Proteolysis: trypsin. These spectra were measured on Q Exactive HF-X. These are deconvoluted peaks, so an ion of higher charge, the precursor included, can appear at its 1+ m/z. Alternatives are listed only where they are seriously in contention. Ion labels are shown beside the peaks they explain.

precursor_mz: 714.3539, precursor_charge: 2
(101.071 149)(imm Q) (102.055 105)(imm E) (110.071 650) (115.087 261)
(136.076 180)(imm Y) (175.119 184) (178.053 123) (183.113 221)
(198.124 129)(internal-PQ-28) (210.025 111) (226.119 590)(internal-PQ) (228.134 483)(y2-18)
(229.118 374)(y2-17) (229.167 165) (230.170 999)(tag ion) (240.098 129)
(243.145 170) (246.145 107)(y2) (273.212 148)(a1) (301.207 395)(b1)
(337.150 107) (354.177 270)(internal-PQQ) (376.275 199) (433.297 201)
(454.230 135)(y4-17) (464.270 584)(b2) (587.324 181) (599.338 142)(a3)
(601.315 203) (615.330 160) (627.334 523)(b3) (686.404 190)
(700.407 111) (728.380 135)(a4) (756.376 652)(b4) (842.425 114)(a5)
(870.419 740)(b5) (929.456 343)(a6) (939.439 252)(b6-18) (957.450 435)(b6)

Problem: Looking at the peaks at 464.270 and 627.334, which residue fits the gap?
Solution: The observed gap, 163.064, agrees with the residue mass of tyrosine (Y), 163.063.

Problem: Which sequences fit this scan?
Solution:
* [TMT6plex]-AYYENSPQQV 99%

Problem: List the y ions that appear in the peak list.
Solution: y2.